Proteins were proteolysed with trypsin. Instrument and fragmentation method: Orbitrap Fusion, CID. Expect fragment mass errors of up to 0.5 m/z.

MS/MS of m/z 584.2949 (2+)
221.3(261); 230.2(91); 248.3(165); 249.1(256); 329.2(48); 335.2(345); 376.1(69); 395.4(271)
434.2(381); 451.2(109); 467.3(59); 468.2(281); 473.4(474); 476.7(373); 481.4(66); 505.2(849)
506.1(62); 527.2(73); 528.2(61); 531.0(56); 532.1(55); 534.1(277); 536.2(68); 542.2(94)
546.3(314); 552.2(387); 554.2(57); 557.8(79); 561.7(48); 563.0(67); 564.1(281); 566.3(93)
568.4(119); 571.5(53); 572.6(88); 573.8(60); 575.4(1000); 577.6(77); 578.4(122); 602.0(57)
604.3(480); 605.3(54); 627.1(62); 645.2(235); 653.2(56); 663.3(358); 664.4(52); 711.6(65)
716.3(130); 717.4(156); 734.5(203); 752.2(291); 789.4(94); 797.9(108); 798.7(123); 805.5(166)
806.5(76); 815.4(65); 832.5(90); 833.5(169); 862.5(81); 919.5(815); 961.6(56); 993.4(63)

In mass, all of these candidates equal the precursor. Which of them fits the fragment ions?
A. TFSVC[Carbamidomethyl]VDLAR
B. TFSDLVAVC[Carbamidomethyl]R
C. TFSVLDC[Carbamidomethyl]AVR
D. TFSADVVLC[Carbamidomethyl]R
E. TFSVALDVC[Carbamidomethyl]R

TFSDLVAVC[Carbamidomethyl]R (B). b and y ions that find a matching peak: 6 for A, 15 for B, 7 for C, 7 for D and 10 for E.

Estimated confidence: very strong
Peak assignments: 335.2 -> y2, 434.2 -> y3, 505.2 -> y4, 604.3 -> y5, 717.4 -> y6, 832.5 -> y7, 919.5 -> y8, 249.1 -> b2, 451.2 -> b4, 564.1 -> b5, 663.3 -> b6, 734.5 -> b7, 833.5 -> b8, 993.4 -> b9, 546.3 -> b5-H2O, 645.2 -> b6-H2O, 716.3 -> b7-H2O, 221.3 -> a2, 536.2 -> a5, 805.5 -> a8, 575.4 -> precursor-H2O++, 506.1 -> y4 isotope, 605.3 -> y5 isotope, 664.4 -> b6 isotope